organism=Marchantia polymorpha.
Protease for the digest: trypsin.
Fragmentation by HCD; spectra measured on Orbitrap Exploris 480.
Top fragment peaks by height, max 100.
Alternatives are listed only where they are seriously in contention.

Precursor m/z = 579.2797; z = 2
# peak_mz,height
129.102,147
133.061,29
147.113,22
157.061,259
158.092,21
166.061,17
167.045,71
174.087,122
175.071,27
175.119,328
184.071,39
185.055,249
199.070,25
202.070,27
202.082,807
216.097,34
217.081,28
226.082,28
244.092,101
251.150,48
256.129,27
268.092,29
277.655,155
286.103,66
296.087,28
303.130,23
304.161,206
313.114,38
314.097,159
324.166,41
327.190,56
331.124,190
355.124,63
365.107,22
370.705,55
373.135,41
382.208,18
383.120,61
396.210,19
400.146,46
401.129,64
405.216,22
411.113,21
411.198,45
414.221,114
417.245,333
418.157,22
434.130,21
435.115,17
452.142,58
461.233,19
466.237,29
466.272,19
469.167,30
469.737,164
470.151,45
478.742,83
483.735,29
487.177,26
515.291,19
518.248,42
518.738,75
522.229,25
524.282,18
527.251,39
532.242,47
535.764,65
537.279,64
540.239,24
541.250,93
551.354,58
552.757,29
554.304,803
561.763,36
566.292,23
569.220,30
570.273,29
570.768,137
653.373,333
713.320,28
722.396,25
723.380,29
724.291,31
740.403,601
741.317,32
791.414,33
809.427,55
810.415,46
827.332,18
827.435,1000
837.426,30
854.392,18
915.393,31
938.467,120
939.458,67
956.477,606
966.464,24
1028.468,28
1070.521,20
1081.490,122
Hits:
1. SNESSVHLER | confident
Precursor mass error: -2.1 ppm
Matched intensity: 80%
Cleavages seen: 9 of 9
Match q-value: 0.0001
Order taken from the database: none
Annotated peaks: internal-SS-H2O 157.061, y1-NH3 158.092, a2 174.087, internal-SS 175.071, y1 175.119, b2-H2O 184.071, b2-NH3 185.055, internal-ES-H2O 199.070, b2 202.082, internal-NE-CO 216.097, internal-ES 217.081, internal-NE-H2O 226.082, internal-NE 244.092, internal-HL 251.150, a3 303.130, y2 304.161, b3-H2O 313.114, b3-NH3 314.097, internal-SVH 324.166, y5 2+ 327.190, b3 331.124, y6 2+ 370.705, b4-H2O 400.146, b4-NH3 401.129, y7-H2O 2+ 405.216, internal-SSVH 411.198, y7 2+ 414.221, y3 417.245, b4 418.157, y8-H2O 2+ 469.737, y8 2+ 478.742, b5-H2O 487.177, y9-NH3 2+ 527.251, y9 2+ 535.764, y4-NH3 537.279, y4 554.304, precursor-H2O 2+ 570.273, precursor-NH3 2+ 570.768, y5 653.373, a7 713.320, y6-H2O 722.396, y6-NH3 723.380, b7-NH3 724.291, y6 740.403, b7 741.317, y7-H2O 809.427, y7-NH3 810.415, y7 827.435, b8 854.392, y8-H2O 938.467, y8-NH3 939.458, y8 956.477, y9 1070.521